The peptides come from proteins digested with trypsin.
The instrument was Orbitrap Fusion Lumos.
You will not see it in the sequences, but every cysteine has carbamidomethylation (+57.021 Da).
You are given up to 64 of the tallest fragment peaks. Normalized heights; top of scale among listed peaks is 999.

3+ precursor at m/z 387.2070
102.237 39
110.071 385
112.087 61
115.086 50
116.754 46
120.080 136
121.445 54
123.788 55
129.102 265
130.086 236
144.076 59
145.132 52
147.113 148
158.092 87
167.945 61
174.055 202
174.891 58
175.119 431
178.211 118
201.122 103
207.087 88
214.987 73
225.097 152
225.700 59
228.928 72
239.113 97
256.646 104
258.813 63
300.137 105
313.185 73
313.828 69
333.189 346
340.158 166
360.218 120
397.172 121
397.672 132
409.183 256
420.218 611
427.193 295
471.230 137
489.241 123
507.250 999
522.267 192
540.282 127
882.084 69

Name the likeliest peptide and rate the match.
* TTHSLLSSGTR (very strong)

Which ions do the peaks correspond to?
y1+ at 175.119 | y3+ at 333.189 | y4+ at 420.218 | y5+ at 507.250 | b3+ at 340.158 | b4+ at 427.193 | b5+ at 540.282 | y1-NH3+ at 158.092 | y5-H2O+ at 489.241 | b4-H2O+ at 409.183 | b5-H2O+ at 522.267 | int. SL at 201.122 | int. HS-H2O at 207.087 | int. HS at 225.097 | int. TH at 239.113 | immonium H at 110.071 | immonium R-NH3 at 112.087

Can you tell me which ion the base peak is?
The signal at m/z 507.250 corresponds to y5+, namely the last 5 residues (SSGTR), charge 1+.

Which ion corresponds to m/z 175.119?
That peak, m/z 175.119, is y1+: the last residue (R), charge 1+.